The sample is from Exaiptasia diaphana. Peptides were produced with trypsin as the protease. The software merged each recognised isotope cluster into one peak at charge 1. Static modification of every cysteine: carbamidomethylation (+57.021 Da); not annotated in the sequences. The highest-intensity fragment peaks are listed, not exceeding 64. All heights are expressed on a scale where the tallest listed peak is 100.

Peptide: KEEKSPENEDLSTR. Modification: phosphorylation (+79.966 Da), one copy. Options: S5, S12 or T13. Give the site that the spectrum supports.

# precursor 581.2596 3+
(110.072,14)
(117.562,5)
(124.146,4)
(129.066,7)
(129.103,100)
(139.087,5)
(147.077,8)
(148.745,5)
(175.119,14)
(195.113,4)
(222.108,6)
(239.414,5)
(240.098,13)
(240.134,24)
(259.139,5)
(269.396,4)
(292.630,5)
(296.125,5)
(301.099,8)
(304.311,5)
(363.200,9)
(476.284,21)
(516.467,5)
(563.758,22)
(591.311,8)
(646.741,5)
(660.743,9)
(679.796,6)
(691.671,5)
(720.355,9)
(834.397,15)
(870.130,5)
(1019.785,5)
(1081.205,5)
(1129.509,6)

For y4 at 476.284, y6 at 720.355 and y7 at 834.397, S5 gives a match and placement on S12 gives none. ion(s): y4 at 476.284, y6 at 720.355 and y7 at 834.397 | fits: S5 | does not fit: T13. The modification is located at S5, i.e. KEEKS(ph)PENEDLSTR.

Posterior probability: 99%
Fragment annotation: {"175.119": "y1", "240.134": "b2-H2O", "259.139": "y2-NH3", "363.200": "y3", "476.284": "y4", "591.311": "y5", "720.355": "y6", "834.397": "y7", "1129.509": "y10-H3PO4"}